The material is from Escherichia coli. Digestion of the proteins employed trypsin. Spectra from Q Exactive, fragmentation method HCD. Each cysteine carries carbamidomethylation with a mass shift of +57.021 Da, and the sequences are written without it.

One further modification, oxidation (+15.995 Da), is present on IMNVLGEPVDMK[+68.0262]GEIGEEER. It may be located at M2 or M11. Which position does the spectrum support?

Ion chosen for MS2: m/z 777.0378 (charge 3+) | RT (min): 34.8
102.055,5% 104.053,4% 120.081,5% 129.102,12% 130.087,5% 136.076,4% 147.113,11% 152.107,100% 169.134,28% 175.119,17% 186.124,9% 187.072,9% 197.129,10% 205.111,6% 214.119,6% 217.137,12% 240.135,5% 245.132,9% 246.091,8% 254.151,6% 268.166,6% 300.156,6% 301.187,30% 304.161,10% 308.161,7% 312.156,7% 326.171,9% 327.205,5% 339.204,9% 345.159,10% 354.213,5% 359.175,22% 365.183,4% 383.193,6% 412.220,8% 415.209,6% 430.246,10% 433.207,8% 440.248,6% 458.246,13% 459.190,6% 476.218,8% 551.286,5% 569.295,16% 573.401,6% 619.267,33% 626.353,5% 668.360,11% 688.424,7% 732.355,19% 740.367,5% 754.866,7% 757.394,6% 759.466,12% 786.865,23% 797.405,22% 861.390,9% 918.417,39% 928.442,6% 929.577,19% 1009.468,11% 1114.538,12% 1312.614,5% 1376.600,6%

The location is M11: IMNVLGEPVDM[+15.9949]K[+68.0262]GEIGEEER. b3 at 359.175, b4 at 458.246 and y13^2+ at 786.865 can be matched with the modification on M11, but not with it on M2.

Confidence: 0.99
Explained peaks: y8 (918.417), y5 (619.267), y13^2+ (786.865), b3 (359.175), y6 (732.355), y1 (175.119), b4 (458.246), a2 (217.137), y9 (1114.538), a4 (430.246), int MNV (345.159), y2 (304.161), b2 (245.132), int EPV (326.171), y7 (861.390), y3 (433.207), int PVD (312.156), int EPV-18 (308.161), y13-64^2+ (754.866), int K[+68.0262]GE (383.193), y11 (1376.600), int LGE (300.156), int DM[+15.9949]K[+68.0262] (459.190), b7 (757.394), int NVL (327.205), imm(E) (102.055), b7-17 (740.367), imm(M) (104.053), int K[+68.0262]GE-18 (365.183)